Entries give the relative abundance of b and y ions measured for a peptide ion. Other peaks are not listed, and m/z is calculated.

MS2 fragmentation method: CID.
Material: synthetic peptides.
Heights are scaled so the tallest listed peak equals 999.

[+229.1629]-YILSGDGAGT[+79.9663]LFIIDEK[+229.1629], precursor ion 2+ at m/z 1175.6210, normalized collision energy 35
376.28(170) <y1>,
393.23(80) <b1>,
505.32(470) <y2>,
506.32(240) <b2>,
619.40(210) <b3>,
620.35(250) <y3>,
644.34(20) <y8²⁺>,
672.85(30) <y9²⁺>,
706.43(180) <b4>,
708.37(10) <y10²⁺>,
733.43(200) <y4>,
763.46(50) <b5>,
794.40(40) <y12²⁺>,
822.91(80) <y13²⁺>,
846.51(290) <y5>,
866.42(10) <y14²⁺>,
878.48(999) <b6>,
922.97(60) <y15²⁺>,
935.50(100) <b7>,
979.51(40) <y16²⁺>,
993.58(360) <y6>,
1006.54(180) <b8>,
1063.56(190) <b9>,
1106.67(470) <y7>,
1244.58(20) <b10>,
1287.68(30) <y8>,
1344.70(40) <y9>,
1357.66(30) <b11>,
1415.74(30) <y10>,
1472.76(460) <y11>,
1504.73(90) <b12>,
1587.79(10) <y12>,
1617.81(140) <b13>,
1644.81(60) <y13>,
1730.90(70) <b14>,
1731.84(90) <y14>,
1844.92(60) <y15>,
1845.92(150) <b15>,
1958.01(10) <y16>,
1974.97(40) <b16>

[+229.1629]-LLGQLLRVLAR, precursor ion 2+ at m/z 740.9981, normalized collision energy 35
343.25(391) <b1>,
359.24(87) <y3>,
456.34(304) <b2>,
458.31(217) <y4>,
512.35(261) <b7²⁺>,
513.36(174) <b3>,
561.88(217) <b8²⁺>,
569.87(130) <y10²⁺>,
614.41(87) <y5>,
618.42(521) <b9²⁺>,
641.42(261) <b4>,
653.94(565) <b10²⁺>,
754.50(261) <b5>,
840.58(87) <y7>,
867.59(174) <b6>,
968.64(43) <y8>,
1023.69(174) <b7>,
1025.66(130) <y9>,
1122.76(174) <b8>,
1138.74(130) <y10>,
1235.84(174) <b9>,
1306.88(999) <b10>

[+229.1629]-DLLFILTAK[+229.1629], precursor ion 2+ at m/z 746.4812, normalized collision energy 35
345.20(190) <b1>,
376.28(260) <y1>,
447.31(190) <y2>,
458.28(210) <b2>,
461.30(10) <y6²⁺>,
548.36(579) <y3>,
571.37(380) <b3>,
574.39(10) <y8²⁺>,
661.44(500) <y4>,
718.43(999) <b4>,
774.53(260) <y5>,
831.52(420) <b5>,
921.60(330) <y6>,
944.60(430) <b6>,
1034.68(120) <y7>,
1045.65(80) <b7>,
1116.69(40) <b8>,
1147.77(80) <y8>

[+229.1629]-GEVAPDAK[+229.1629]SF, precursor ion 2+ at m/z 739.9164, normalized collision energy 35
287.19(50) <b1>,
416.23(480) <b2>,
515.30(480) <b3>,
586.34(619) <b4>,
610.38(70) <y3>,
613.86(280) <b8²⁺>,
657.38(170) <b9²⁺>,
681.41(999) <y4>,
683.39(40) <b5>,
796.44(50) <y5>,
798.42(939) <b6>,
869.46(60) <b7>,
893.49(789) <y6>,
964.53(370) <y7>,
1063.60(210) <y8>,
1192.64(30) <y9>

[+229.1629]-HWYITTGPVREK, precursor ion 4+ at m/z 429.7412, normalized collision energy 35
184.12(70) <b1²⁺>,
229.14(30) <y6³⁺>,
266.17(20) <y4²⁺>,
276.16(30) <y2>,
277.16(210) <b2²⁺>,
296.50(70) <y8³⁺>,
314.69(220) <y5²⁺>,
334.20(120) <y9³⁺>,
343.20(250) <y6²⁺>,
358.69(260) <b3²⁺>,
367.23(629) <b1>,
388.55(50) <y10³⁺>,
393.73(150) <y7²⁺>,
415.23(509) <b4²⁺>,
444.25(859) <y8²⁺>,
450.58(150) <y11³⁺>,
465.76(120) <b5²⁺>,
480.94(200) <b10³⁺>,
500.79(999) <y9²⁺>,
516.28(20) <b6²⁺>,
523.95(130) <b11³⁺>,
531.32(100) <y4>,
544.79(150) <b7²⁺>,
553.31(220) <b2>,
582.32(350) <y10²⁺>,
593.32(50) <b8²⁺>,
628.38(80) <y5>,
642.85(40) <b9²⁺>,
675.36(70) <y11²⁺>,
685.40(130) <y6>,
716.37(80) <b3>,
786.45(70) <y7>,
829.46(20) <b4>,
887.49(20) <y8>

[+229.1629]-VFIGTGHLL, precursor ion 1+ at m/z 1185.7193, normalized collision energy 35
476.31(130) <b2>,
589.39(230) <b3>,
597.34(50) <y6>,
646.41(90) <b4>,
710.42(60) <y7>,
747.46(120) <b5>,
804.48(180) <b6>,
857.49(270) <y8>,
941.54(689) <b7>,
1054.62(999) <b8>